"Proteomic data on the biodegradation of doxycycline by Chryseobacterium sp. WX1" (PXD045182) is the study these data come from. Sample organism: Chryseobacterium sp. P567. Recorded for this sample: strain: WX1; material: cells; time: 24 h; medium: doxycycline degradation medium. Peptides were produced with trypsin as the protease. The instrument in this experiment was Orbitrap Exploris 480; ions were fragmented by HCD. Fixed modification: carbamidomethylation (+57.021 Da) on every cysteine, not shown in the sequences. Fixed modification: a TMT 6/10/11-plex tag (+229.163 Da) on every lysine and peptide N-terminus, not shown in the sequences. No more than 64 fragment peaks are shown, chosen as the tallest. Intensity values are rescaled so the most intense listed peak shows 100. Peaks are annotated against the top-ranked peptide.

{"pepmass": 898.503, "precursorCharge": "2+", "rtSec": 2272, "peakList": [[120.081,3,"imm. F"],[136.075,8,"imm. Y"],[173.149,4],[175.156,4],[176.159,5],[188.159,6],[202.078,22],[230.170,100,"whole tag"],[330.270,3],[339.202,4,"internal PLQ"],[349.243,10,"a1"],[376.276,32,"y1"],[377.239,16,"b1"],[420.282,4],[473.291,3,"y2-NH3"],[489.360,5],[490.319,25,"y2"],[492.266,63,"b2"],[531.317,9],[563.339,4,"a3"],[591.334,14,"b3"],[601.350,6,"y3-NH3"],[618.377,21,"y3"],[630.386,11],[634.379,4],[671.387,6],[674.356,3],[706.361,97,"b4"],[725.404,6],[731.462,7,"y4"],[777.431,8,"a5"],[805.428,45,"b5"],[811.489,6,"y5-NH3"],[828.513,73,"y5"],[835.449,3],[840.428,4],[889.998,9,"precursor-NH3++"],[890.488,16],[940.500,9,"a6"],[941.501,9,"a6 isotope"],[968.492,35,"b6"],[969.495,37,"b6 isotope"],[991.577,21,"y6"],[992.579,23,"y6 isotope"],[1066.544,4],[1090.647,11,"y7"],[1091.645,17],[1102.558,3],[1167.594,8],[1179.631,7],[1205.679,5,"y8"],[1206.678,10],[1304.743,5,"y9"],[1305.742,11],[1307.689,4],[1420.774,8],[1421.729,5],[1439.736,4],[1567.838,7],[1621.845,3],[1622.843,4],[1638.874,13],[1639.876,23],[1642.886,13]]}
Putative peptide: FDVDVYPLQNK
Posterior probability: 99%
PTMs: only the fixed ones | Share of listed intensity explained: 73% | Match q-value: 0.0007 | Source protein: MvdD family ATP-grasp ribosomal peptide maturase (EU348_03705, A0A411DIW1) | Location: 33-43